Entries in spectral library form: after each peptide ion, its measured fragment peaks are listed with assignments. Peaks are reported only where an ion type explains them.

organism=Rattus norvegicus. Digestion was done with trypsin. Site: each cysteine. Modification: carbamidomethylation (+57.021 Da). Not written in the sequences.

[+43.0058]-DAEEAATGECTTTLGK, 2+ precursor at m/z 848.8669
[102.055:32] imm E
[129.102:40] y1-H2O
[130.086:17] y1-NH3
[159.040:21] b1
[159.076:18] int TG
[173.092:21] int AT
[187.071:24] int GE
[201.087:80] int AE
[204.134:74] y2
[230.077:100] b2
[259.092:41] int EE
[312.118:21] int AEE-H2O
[317.217:24] y3
[330.129:50] int AEE
[341.108:24] b3-H2O
[359.119:99] b3
[418.264:21] y4
[488.161:84] b4
[559.201:33] b5
[966.453:30] y9
[1067.500:37] y10
[1138.536:33] y11
[1209.569:17] y12
Confidence: strong

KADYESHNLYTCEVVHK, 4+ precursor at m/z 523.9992
[102.055:17] imm E
[110.071:72] imm H
[129.102:60] y1-H2O
[130.086:12] y1-NH3
[133.043:22] imm C(cam)
[136.075:100] imm Y
[147.113:14] y1
[183.112:8] b2-NH3
[200.139:10] b2
[237.134:15] int VH
[266.160:19] y2-H2O
[284.171:25] y2
[383.239:12] y3
[416.185:10] b7²⁺
[464.692:15] b8-NH3²⁺
[473.206:30] b8²⁺
[529.748:12] b9²⁺
[611.349:7] y5
Confidence: very strong

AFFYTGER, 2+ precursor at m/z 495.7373
[102.055:3] imm E
[120.081:100] imm F
[136.076:16] imm Y
[158.092:5] y1-NH3
[159.076:3] int TG
[175.118:14] y1
[191.117:37] a2
[219.112:10] b2
[344.155:3] y3-NH3
[361.182:4] y3
[445.202:3] y4-NH3
[462.229:14] y4
[625.292:18] y5
[772.361:19] y6
Confidence: very strong

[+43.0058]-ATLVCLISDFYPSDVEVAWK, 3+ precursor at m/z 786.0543
[115.050:18] b1
[120.081:71] imm F
[129.102:8] y1-H2O
[136.076:100] imm Y
[147.112:11] y1
[157.097:8] int PS-CO
[159.092:19] imm W
[185.092:10] int PS
[188.102:8] a2
[198.087:43] b2-H2O
[216.097:54] b2
[246.126:30] int CL-CO
[260.106:15] int VC
[274.121:27] int CL
[300.119:36] int PSD
[311.171:49] b3-H2O
[329.181:59] b3
[333.191:21] y2
[350.133:8] int SDF
[373.190:10] int LVC
[387.205:14] y3-NH3
[399.187:14] int PSDV
[404.230:15] y3
[428.250:35] b4
[503.299:14] y4
[515.762:13] y9²⁺
[528.229:26] int PSDVE
[627.298:12] int PSDVEV
[632.337:10] y5
[933.464:11] y8
[1030.517:35] y9
Confidence: strong